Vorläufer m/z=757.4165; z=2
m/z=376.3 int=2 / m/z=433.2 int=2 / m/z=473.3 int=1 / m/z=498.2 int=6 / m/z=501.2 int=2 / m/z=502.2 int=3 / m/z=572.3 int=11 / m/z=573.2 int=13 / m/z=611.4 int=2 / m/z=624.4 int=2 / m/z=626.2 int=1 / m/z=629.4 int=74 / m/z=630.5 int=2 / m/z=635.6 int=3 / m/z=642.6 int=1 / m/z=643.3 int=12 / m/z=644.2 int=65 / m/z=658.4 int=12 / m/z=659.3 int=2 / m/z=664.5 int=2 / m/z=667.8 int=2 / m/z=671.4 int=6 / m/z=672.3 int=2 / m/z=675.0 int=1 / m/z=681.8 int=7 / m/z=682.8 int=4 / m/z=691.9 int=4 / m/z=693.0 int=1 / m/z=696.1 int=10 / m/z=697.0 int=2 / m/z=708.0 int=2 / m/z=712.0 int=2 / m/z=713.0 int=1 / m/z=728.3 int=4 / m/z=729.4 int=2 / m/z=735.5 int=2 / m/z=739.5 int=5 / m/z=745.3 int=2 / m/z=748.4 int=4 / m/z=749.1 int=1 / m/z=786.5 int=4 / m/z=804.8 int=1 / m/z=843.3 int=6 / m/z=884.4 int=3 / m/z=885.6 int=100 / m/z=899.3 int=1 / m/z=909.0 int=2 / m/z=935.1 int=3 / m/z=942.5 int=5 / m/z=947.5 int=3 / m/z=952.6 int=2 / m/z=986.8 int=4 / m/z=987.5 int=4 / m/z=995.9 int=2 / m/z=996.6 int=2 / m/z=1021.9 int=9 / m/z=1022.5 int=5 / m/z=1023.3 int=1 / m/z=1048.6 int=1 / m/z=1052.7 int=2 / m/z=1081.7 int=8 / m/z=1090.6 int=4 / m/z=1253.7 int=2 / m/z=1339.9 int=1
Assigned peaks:
* 572.3 = b4+
* 611.4 = y6-H2O+
* 629.4 = y6+
* 630.5 = y6+ M+1
* 643.3 = a5+
* 671.4 = b5+
* 672.3 = b5+ M+1
* 728.3 = y7+
* 729.4 = y7+ M+1
* 748.4 = prec-H2O++
* 786.5 = b6+
* 843.3 = y8+
* 885.6 = b7+
* 942.5 = y9+
* 1081.7 = b9+
* 1253.7 = b11+
Interpretation: [TMT6plex]-TGAIVDVPVGDEL
Match confidence: very high
Monoisotopic mass: 1512.8238 Da
Bonds covered: 6 of 12
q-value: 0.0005
Precursor neutral mass: 1512.818 Da

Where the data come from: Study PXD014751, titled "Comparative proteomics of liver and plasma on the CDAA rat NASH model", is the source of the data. Sample species: Rattus norvegicus. The sample: strain: Han Wistar (RjHan:WI); time: 12 weeks on diet; diet: CDAA and CSAA animals mixed in one TMT plex. The sample was digested using trypsin. Precursors were fragmented using CID; instrument: Orbitrap Fusion Lumos. Expect fragment mass errors of up to 0.5 m/z.